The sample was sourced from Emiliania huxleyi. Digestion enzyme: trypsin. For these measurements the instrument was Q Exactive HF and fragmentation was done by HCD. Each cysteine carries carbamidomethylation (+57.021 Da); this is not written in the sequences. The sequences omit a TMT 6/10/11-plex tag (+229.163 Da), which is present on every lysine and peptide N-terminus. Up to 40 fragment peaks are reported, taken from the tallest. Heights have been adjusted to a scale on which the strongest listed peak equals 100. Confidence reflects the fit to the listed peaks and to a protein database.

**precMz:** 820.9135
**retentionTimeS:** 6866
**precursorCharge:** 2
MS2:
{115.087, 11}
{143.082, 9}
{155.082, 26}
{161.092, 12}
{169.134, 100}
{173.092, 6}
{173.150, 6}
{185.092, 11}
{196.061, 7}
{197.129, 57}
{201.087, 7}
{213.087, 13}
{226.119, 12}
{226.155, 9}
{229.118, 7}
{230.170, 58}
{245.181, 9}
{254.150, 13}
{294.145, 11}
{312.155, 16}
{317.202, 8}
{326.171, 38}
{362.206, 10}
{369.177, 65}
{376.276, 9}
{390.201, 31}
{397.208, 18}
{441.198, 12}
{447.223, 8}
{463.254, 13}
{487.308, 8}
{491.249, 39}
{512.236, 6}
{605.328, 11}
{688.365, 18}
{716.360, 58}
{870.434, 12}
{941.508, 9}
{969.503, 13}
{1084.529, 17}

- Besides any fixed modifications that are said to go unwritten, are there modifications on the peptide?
  No, nothing to report.

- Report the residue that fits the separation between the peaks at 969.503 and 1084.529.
  The observed gap, 115.026, agrees with the residue mass of aspartate (D), 115.027.

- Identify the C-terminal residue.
  Alanine, A.

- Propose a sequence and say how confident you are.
  CTPQPGVDPVEAAA
Estimated confidence: confident, 99%

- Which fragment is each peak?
  161.092 -> y2 +AA; 390.201 -> b1 +C; 491.249 -> b2 +T; 716.360 -> b4 +PQ; 870.434 -> b6 +PG; 969.503 -> b7 +V; 1084.529 -> b8 +D; 143.082 -> y2-H2O; 362.206 -> a1; 463.254 -> a2; 688.365 -> a4; 941.508 -> a7; 254.150 -> internal PGV; 312.155 -> internal VDP; 326.171 -> internal PVE; 369.177 -> internal PGVD; 397.208 -> internal PVEA; 441.198 -> internal DPVE; 230.170 -> cleaved tag

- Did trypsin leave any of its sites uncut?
  It has none.